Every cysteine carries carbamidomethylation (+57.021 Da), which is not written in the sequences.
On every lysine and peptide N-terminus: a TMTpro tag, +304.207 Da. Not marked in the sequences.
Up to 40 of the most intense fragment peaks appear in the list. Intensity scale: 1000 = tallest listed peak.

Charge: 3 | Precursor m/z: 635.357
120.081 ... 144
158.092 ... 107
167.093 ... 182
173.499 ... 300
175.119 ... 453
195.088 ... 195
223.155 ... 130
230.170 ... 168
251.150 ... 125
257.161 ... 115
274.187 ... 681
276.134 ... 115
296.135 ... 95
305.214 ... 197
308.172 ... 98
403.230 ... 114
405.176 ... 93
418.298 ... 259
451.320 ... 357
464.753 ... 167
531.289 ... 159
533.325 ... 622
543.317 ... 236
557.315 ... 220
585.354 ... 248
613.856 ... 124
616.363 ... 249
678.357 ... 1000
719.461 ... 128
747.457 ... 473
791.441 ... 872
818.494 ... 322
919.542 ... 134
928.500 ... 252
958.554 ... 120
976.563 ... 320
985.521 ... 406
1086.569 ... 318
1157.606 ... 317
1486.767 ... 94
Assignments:
- 175.12: y(1) +R
- 274.19: y(2) +V
- 403.23: y(3) +E
- 531.29: y(4) +Q
- 678.36: y(5) +F
- 791.44: y(6) +L
- 928.50: y(7) +H
- 464.75: y(7)(2+)
- 985.52: y(8) +G
- 1086.57: y(9) +T
- 1157.61: y(10) +A
- 1486.77: y(13) +DTL
- 418.30: b(1) +L
- 533.33: b(2) +D
- 747.46: b(4) +TL
- 818.49: b(5) +A
- 919.54: b(6) +T
- 976.56: b(7) +G
- 557.32: b(8)(2+) +H
- 613.86: b(9)(2+) +L
- 158.09: y(1)-NH3
- 257.16: y(2)-NH3
- 616.36: b(3)-H2O
- 958.55: b(7)-H2O
- 719.46: a(4)
- 167.09: GH-CO internal
- 195.09: GH internal
- 223.16: HL-CO internal
- 251.15: HL internal
- 276.13: FQ internal
- 296.14: TGH internal
- 308.17: GHL internal
- 405.18: FQE internal
- 120.08: immonium F
- 305.21: tag ion
Match: LDTLATGHLFQEVR
ID confidence: 99%
PTMs: only the fixed ones
Calculated mass: 1903.0488 Da
Matched intensity: 88%
Protein: SNF-related serine/threonine-protein kinase (Snrk, Q63553)
Protein positions: 52-65

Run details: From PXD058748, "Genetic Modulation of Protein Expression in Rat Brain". Organism(s): Rattus norvegicus. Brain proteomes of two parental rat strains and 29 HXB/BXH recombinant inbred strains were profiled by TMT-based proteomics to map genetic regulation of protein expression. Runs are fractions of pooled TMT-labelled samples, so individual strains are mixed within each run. Experimental condition: material: whole brain. For digestion, trypsin was used. Instrument: Orbitrap Fusion (fragmentation by HCD).